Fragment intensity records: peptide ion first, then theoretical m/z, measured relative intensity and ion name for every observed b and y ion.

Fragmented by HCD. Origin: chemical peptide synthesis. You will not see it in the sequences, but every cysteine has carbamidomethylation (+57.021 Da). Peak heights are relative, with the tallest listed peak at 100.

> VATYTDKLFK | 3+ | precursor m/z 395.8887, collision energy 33
```
147.1128/60 "y1"
171.1128/22 "b2"
204.1363/3 "y3++"
294.1812/39 "y2"
376.2211/4 "y6++"
407.2653/27 "y3"
457.7527/23 "y7++"
508.2766/10 "y8++"
535.3602/30 "y4"
543.7951/3 "y9++"
650.3872/31 "y5"
751.4349/100 "y6"
914.4982/39 "y7"
1015.5459/4 "y8"
```

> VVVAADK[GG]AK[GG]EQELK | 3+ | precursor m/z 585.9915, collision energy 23
```
199.1441/21 "b2"
260.1969/1 "y2"
298.2125/3 "b3"
369.2496/1 "b4"
601.3304/2 "y8++"
646.3406/2 "y5"
658.8439/4 "y9++"
694.3624/11 "y10++"
729.8810/26 "y11++"
779.4152/100 "y12++"
828.9494/8 "y13++"
959.5156/1 "y7"
```

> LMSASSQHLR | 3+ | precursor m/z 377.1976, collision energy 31
```
175.1190/36 "y1"
213.1346/1 "y3++"
245.1318/7 "b2"
277.1639/1 "y4++"
288.2030/22 "y2"
320.6799/15 "y5++"
364.1959/42 "y6++"
399.7145/25 "y7++"
425.2619/36 "y3"
443.2305/27 "y8++"
508.7507/4 "y9++"
553.3205/21 "y4"
640.3525/42 "y5"
727.3846/100 "y6"
798.4217/31 "y7"
885.4537/35 "y8"
```

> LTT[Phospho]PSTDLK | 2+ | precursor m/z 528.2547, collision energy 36
```
147.1128/50 "y1"
215.1390/16 "b2"
260.1969/90 "y2"
330.6818/17 "y6++"
375.2238/10 "y3"
396.1530/5 "b3"
476.2715/14 "y4"
563.3035/25 "y5"
660.3563/100 "y6"
942.4180/4 "y8"
```